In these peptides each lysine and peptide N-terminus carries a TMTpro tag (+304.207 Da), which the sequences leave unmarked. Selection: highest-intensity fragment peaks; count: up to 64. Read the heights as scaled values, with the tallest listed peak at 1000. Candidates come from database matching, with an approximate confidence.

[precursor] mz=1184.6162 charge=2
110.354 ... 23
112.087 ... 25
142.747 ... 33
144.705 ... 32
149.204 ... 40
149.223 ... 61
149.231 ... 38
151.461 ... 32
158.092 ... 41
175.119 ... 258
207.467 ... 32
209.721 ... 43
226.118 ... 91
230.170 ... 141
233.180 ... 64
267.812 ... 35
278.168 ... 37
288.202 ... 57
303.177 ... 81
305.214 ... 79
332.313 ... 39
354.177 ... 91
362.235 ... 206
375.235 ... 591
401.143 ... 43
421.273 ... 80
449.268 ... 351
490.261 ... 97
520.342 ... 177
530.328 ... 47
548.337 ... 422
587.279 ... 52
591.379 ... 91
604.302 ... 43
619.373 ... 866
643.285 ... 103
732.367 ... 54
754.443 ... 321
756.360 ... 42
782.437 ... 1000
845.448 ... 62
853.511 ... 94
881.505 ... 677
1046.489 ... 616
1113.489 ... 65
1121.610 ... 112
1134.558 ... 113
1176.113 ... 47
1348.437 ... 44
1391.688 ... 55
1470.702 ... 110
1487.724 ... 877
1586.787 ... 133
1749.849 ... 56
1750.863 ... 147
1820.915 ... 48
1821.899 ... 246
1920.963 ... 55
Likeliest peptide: GSVAYVPQQAW[+31.9898]IQNDSLR, 90%
Elemental formula: C98[13C]7H163N27[15N]2O33
Precursor error: +1.5 ppm
Backbone bonds with an ion: 14 of 17
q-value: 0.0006
Protein: Multidrug resistance-associated protein 1 (Abcc1, O35379)
Taxon: Mus musculus
Precursor neutral mass: 2367.218 Da
Stretches of unproven order: P7-Q9, A10-W11
Peak assignments: 782.437 -> b5 | 1487.724 -> y12 | 619.373 -> b4 | 881.505 -> b6 | 1046.489 -> y8-NH3 | 375.235 -> y3 | 548.337 -> b3 | 449.268 -> b2 | 754.443 -> a5 | 175.119 -> y1 | 362.235 -> b1 | 520.342 -> a3 | 1586.787 -> y13 | 1134.558 -> y9 | 1470.702 -> y12-NH3 | 643.285 -> internal PQQAW[+31.9898] | 490.261 -> y4 | 853.511 -> a6 | 226.118 -> internal PQ | 591.379 -> a4 | 354.177 -> internal PQQ | 421.273 -> a2 | 305.214 -> intact tag | 845.448 -> y7 | 288.202 -> y2 | 1749.849 -> y14 | 732.367 -> y6 | 587.279 -> y5-NH3 | 530.328 -> b3-H2O | 604.302 -> y5 | 158.092 -> y1-NH3 | 112.087 -> imm R-NH3

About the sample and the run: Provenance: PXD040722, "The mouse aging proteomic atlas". Sample: Mus musculus. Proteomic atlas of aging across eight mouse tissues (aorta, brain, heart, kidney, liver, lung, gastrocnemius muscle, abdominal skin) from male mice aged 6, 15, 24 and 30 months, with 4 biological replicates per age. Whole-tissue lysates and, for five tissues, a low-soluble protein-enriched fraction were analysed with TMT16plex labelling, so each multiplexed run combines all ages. Sample details: strain: C57BL/6J; genotype: wild type; mixed in run: ages 6, 15, 24 and 30 months. Proteolysis: trypsin. The instrument was Orbitrap Fusion Lumos.